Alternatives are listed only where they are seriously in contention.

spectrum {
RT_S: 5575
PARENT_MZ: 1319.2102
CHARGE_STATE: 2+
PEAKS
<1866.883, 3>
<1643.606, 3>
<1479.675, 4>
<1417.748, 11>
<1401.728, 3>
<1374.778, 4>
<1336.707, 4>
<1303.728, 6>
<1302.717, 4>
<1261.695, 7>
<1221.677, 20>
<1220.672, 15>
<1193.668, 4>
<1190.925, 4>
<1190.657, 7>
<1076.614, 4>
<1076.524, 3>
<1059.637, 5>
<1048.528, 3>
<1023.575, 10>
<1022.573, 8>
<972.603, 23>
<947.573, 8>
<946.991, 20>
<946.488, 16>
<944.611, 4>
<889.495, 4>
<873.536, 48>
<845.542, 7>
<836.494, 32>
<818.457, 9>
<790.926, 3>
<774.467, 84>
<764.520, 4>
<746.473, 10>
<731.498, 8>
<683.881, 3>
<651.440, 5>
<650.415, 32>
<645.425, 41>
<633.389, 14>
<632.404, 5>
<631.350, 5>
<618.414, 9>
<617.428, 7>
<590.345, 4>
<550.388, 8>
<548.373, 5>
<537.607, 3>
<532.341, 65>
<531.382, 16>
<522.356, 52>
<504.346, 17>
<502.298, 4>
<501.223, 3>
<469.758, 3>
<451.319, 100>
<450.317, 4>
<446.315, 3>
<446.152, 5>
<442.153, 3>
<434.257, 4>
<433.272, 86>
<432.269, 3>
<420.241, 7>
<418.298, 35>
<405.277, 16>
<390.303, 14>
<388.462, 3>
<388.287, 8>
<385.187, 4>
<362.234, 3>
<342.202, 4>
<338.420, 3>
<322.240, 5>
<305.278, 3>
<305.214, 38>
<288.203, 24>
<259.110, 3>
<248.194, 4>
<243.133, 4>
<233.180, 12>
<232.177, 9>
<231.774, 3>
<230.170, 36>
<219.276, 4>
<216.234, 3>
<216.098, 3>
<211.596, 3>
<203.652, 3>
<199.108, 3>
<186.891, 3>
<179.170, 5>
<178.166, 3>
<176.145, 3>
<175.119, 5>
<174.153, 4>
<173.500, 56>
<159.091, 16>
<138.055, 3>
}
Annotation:
mz,ion
159.09,immonium W
199.11,internal PT
216.10,internal SQ
243.13,internal LE
305.21,intact tag
342.20,internal VLE
385.19,internal PTW
405.28,a1
433.27,b1
446.15,internal SQDD
451.32,y1
501.22,internal WWQ
504.35,a2
522.36,y2
532.34,b2
617.43,a3
632.40,y3-H2O
633.39,y3-NH3
645.43,b3
650.42,y3
746.47,a4
774.47,b4
836.49,y4
845.54,a5
873.54,b5
944.61,a6
972.60,b6
1022.57,y5
1023.58,y5 M+1
1059.64,b7
1220.67,y7
1221.68,y7 M+1
1302.72,b9
1303.73,b9 M+1
1417.75,b10
Hits:
1. [TMTpro]-QVLEVVSQDDPTWWQAK[TMTpro] (firm)
Precursor mass error: -1.4 ppm
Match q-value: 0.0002
Residues whose order the peaks leave open: Q8-D9, P11-T12
Looks chimeric with: [TMTpro]-LISLTDENALAGNEELTVK[TMTpro] (2+), giving b2 531.38, y2 550.39, b3 618.41, y3 651.44, b4 731.50, y4 764.52, b6 947.57, b7 1076.61, b8 1190.66, y8 1193.67, b9 1261.70, b10 1374.78

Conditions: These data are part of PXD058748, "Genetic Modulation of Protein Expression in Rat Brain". The sample is from Rattus norvegicus. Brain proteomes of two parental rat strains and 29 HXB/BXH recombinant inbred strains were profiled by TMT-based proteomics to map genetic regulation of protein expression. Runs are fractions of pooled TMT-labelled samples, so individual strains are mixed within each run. Recorded for this sample: material: whole brain. The proteins had been digested by trypsin. The fragmentation method was HCD, and the measurements were made on Orbitrap Fusion.